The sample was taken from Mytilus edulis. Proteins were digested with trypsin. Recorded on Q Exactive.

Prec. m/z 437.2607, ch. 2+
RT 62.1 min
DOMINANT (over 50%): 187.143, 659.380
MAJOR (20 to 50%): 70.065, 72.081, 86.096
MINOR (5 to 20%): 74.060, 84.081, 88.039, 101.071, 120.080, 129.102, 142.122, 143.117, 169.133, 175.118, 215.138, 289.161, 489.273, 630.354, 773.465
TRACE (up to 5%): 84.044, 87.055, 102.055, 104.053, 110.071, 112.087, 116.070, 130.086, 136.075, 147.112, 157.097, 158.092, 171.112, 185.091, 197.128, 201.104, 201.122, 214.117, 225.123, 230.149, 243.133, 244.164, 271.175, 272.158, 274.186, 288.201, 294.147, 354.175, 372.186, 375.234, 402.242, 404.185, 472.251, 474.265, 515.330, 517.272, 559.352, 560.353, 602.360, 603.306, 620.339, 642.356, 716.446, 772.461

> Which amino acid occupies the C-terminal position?
Arginine, R.

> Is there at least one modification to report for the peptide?
No, none.

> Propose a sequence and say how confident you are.
TIGLNSLR - 99%

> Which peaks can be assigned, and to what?
74.060 -> a1; 86.096 -> immonium L/I; 87.055 -> immonium N; 112.087 -> immonium R-NH3; 143.117 -> IG-CO internal; 158.092 -> y1-NH3; 171.112 -> IG internal; 175.118 -> y1; 187.143 -> a2; 197.128 -> b2-H2O; 201.122 -> SL internal; 215.138 -> b2; 244.164 -> a3; 271.175 -> y2-NH3; 272.158 -> b3; 288.201 -> y2; 372.186 -> GLNS internal; 375.234 -> y3; 472.251 -> y4-NH3; 489.273 -> y4; 602.360 -> y5; 642.356 -> y6-NH3; 659.380 -> y6; 772.461 -> y7

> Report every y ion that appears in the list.
y1, y2, y3, y4, y5, y6 and y7.